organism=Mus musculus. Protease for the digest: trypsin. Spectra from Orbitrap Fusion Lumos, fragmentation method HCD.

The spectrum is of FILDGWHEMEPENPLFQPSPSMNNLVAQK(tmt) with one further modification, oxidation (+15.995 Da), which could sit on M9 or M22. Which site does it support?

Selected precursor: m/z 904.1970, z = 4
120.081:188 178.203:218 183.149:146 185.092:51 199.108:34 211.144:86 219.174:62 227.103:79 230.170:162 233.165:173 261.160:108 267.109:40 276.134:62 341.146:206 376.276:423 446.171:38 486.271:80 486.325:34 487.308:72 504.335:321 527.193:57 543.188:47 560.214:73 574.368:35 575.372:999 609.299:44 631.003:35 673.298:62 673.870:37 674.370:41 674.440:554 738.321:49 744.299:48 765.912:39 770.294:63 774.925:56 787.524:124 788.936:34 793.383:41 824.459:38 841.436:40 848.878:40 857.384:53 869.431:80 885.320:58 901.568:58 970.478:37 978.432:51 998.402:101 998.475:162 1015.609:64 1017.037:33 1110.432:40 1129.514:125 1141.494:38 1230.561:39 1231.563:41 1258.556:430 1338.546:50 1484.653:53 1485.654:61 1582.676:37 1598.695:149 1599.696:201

Ion evidence (b9+ at 1129.514, b10+ at 1258.556 and b13+ at 1598.695) fits M22, not M9. Answer: M22 (FILDGWHEMEPENPLFQPSPSM(ox)NNLVAQK(tmt)).

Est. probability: 95%
Identified fragments: 120.081 is imm(F), 183.149 is internal PL-CO, 185.092 is internal PS, 199.108 is internal EP-CO, 211.144 is internal PL, 227.103 is internal EP, 230.170 is whole tag, 233.165 is a2+, 261.160 is b2+, 267.109 is internal HE, 276.134 is internal FQ, 341.146 is internal PEN, 376.276 is y1+, 446.171 is internal PSM(ox)N, 486.271 is internal PLFQ, 486.325 is y2-H2O+, 487.308 is y2-NH3+, 504.335 is y2+, 527.193 is internal HEME, 560.214 is internal PSM(ox)NN, 575.372 is y3+, 673.298 is internal PSM(ox)NNL, 673.870 is y10++, 674.370 is y10++ 13C, 674.440 is y4+, 765.912 is y12++, 787.524 is y5+, 841.436 is a7+, 869.431 is b7+, 901.568 is y6+, 970.478 is a8+, 998.475 is b8+, 1015.609 is y7+, 1129.514 is b9+, 1230.561 is a10+, 1231.563 is a10+ 13C, 1258.556 is b10+, 1484.653 is b12+, 1485.654 is b12+ 13C, 1598.695 is b13+, 1599.696 is b13+ 13C